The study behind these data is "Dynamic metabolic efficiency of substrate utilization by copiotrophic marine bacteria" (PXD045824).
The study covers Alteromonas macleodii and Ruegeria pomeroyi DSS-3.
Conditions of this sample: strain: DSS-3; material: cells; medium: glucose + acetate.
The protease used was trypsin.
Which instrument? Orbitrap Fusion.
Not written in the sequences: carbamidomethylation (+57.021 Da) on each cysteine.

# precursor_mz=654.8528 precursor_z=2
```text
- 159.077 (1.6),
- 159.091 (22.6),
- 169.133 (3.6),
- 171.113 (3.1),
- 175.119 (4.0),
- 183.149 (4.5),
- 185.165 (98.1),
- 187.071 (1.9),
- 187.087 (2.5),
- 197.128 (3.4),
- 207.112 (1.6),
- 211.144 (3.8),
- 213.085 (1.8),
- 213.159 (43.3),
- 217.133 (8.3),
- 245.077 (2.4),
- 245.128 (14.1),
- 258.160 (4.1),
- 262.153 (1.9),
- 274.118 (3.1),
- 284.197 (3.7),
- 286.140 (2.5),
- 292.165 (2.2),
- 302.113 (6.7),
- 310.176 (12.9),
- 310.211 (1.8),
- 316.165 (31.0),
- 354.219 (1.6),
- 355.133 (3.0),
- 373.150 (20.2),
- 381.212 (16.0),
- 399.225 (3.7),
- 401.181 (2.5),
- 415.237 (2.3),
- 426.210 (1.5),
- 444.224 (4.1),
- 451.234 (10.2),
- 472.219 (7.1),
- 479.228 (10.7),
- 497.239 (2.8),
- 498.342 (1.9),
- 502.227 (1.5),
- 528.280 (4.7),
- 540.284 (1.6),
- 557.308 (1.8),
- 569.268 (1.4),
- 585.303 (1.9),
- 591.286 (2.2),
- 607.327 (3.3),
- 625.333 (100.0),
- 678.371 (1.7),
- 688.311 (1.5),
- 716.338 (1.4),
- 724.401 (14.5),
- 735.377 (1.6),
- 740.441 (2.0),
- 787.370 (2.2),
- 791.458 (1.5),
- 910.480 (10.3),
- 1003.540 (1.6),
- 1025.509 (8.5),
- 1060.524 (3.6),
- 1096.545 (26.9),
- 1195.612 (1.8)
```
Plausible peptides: {"LVADWVPFAYK": "99%"}
Modifications: none; Theoretical neutral mass: 1307.6914 Da; Precursor error: -0.3 ppm; Cleavages seen: 9 of 10; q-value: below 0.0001; Protein: Flavin-dependent thymidylate synthase (thyX, Q5LTY7); Organism: Ruegeria pomeroyi; Stretches of unproven order: Y10-K11
Matched peaks: [(159.077, "AD-CO internal"), (159.091, "W immonium"), (169.133, "VP-CO internal"), (171.113, "VA internal"), (185.165, "a2"), (187.071, "AD internal"), (197.128, "VP internal"), (213.159, "b2"), (217.133, "PF-CO internal"), (245.128, "PF internal"), (274.118, "DW-CO internal"), (284.197, "b3"), (286.140, "VAD internal"), (292.165, "y2-H2O"), (302.113, "DW internal"), (310.176, "y2"), (316.165, "PFA internal"), (373.150, "ADW internal"), (381.212, "y3"), (399.225, "b4"), (401.181, "DWV internal"), (472.219, "VADW internal"), (479.228, "PFAY internal"), (528.280, "y4"), (557.308, "a5"), (585.303, "b5"), (625.333, "y5"), (724.401, "y6"), (910.480, "y7"), (1025.509, "y8"), (1096.545, "y9"), (1195.612, "y10")]
Further peaks fit a co-eluting peptide: IVHANAELNPDLFWAVR/3 at m/z 655.68, with y1 175.119, y5 678.371, b7 735.377, y6 791.458, y8 1003.540